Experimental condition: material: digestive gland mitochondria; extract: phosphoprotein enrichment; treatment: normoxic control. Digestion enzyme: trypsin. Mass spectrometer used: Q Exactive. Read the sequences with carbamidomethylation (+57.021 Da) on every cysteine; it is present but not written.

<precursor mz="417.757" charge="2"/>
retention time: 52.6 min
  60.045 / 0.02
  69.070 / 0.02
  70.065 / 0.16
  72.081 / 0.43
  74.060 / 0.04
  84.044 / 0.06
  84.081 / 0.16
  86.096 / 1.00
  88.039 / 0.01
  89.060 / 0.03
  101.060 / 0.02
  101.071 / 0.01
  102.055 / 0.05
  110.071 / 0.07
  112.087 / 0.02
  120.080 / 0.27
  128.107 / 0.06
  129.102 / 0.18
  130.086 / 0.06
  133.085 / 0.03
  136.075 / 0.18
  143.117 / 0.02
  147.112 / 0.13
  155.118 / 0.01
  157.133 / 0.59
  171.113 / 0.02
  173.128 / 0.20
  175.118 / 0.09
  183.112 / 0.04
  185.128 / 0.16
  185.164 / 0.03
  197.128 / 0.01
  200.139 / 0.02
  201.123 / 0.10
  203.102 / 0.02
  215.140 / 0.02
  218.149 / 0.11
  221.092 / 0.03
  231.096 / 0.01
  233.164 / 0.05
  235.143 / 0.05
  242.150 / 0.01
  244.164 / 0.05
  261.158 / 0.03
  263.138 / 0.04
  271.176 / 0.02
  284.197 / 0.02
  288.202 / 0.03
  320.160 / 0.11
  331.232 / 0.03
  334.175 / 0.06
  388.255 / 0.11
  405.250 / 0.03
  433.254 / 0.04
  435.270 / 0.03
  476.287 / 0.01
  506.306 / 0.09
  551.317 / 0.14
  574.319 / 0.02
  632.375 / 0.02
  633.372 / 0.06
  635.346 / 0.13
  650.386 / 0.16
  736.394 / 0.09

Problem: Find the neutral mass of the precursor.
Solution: By the relation M = (m/z − 1.00728) × 2, M is 833.499 Da.

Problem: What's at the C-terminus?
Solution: Lysine (K)

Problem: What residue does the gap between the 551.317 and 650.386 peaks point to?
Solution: With a residue mass of 99.068, valine (V) matches the gap of 99.069.

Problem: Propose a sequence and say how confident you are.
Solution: AIVYGLAK
Est. probability: 0.99

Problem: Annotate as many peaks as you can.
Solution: 72.08 is imm(V); 84.08 is imm(K-NH3); 86.10 is imm(L/I); 129.10 is y(1)-H2O; 130.09 is y(1)-NH3; 136.08 is imm(Y); 143.12 is internal GL-CO; 147.11 is y(1); 157.13 is a(2); 171.11 is internal GL; 185.13 is b(2); 200.14 is y(2)-H2O; 201.12 is y(2)-NH3; 218.15 is y(2); 221.09 is internal YG; 235.14 is internal VY-CO; 242.15 is internal GLA; 263.14 is internal VY; 284.20 is b(3); 320.16 is internal VYG; 331.23 is y(3); 334.18 is internal YGL; 388.26 is y(4); 551.32 is y(5); 650.39 is y(6)